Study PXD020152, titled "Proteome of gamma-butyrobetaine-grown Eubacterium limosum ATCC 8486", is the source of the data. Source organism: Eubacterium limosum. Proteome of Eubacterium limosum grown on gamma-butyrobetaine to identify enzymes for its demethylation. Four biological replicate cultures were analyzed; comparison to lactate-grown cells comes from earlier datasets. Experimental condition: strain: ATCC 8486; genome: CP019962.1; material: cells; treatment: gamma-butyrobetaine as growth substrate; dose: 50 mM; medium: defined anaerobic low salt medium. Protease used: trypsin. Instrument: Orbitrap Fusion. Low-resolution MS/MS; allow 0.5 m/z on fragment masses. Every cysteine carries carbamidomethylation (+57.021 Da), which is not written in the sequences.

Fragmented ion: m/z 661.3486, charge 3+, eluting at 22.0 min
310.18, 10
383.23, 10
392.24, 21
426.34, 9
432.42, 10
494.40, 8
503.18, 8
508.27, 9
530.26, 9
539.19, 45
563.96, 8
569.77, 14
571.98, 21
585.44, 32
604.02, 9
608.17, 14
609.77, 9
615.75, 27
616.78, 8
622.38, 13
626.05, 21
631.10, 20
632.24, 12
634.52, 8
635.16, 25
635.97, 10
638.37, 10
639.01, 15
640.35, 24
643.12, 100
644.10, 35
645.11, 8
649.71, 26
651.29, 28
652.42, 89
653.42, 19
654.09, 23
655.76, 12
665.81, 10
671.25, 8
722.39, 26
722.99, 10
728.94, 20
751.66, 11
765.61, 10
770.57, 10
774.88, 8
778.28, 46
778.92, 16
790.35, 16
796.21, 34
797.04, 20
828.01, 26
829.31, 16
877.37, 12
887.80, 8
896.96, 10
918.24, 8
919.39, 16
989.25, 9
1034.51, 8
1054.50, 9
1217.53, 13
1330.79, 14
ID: EVVVVDQVADYLIFNMK, 0.99
Chemical formula: C91H144N20O27S | Monoisotopic mass: 1981.0231 Da | Precursor mass error: +0.5 ppm | Residues whose order the peaks leave open: E1-V2, Q7-D10, N15-K17
Peak assignments: b3-H2O 310.18; y6++ 383.23; y3 392.24; b5-H2O 508.27; y4 539.19; y5-H2O 634.52; y5 652.42; y5 iso1 653.42; parent-H2O+++ 655.76; b12++ 665.81; y11++ 671.25; b13++ 722.39; y12++ 728.94; y6 765.61; y13++ 778.28; b14++ 796.21; y14++ 828.01; y15++ 877.37; b10 1054.50; b11 1217.53; b12 1330.79